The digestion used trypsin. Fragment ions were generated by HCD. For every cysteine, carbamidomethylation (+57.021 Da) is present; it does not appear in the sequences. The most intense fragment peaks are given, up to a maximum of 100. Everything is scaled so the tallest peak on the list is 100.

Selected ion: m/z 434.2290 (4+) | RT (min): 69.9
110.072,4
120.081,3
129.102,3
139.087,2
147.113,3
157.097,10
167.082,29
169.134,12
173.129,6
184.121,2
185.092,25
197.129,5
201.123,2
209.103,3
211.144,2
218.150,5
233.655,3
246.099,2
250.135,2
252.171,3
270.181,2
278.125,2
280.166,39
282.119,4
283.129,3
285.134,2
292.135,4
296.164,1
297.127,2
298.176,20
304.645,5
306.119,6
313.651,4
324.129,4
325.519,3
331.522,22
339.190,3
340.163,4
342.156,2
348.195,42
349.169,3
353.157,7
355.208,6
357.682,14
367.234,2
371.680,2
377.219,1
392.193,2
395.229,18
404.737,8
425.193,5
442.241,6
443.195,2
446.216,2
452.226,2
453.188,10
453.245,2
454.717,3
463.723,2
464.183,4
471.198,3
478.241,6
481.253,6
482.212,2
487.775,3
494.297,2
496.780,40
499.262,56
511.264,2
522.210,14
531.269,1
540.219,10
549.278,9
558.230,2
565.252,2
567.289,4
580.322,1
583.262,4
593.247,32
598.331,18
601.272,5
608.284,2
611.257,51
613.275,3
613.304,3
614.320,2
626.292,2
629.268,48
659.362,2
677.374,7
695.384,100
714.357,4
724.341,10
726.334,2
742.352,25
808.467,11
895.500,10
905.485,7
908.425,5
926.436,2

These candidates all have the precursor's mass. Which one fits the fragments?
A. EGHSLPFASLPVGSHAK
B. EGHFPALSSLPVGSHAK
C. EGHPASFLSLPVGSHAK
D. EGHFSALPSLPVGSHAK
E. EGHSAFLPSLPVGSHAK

Option: D; peptide: EGHFSALPSLPVGSHAK.

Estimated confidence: 99%
Marked peaks: Imm-H = 110.07; Imm-F = 120.08; y(1)-18 = 129.10; y(1) = 147.11; internal VG = 157.10; internal PS-18 = 167.08; internal PV-28 = 169.13; internal PS = 185.09; internal PV = 197.13; y(2)-17 = 201.12; internal HA = 209.10; internal LP = 211.14; y(2) = 218.15; y(5)^2 = 250.14; internal LPS-18 = 280.17; internal GSH = 282.12; internal HF = 285.13; internal LPS = 298.18; b(3)-18 = 306.12; b(3) = 324.13; y(10)^3 = 331.52; y(7)-18^2 = 339.19; internal GHF = 342.16; y(7)^2 = 348.20; internal GSHA = 353.16; y(3) = 355.21; internal LPVG = 367.23; b(7)^2 = 371.68; internal PSLP = 395.23; y(8)^2 = 404.74; y(4) = 442.24; b(4)-18 = 453.19; b(9)-18^2 = 454.72; b(9)^2 = 463.72; b(4) = 471.20; internal PVGSH = 478.24; y(5)-18 = 481.25; y(10)-18^2 = 487.78; internal PSLPV = 494.30; y(10)^2 = 496.78; y(5) = 499.26; b(5)-18 = 540.22; internal PVGSHA = 549.28; b(5) = 558.23; y(6)-18 = 580.32; y(6) = 598.33; a(6) = 601.27; b(6)-18 = 611.26; b(6) = 629.27; y(7)-18 = 677.37; y(7) = 695.38; a(7) = 714.36; b(7)-18 = 724.34; b(7) = 742.35; y(8) = 808.47; y(9) = 895.50; b(9)-18 = 908.43; b(9) = 926.44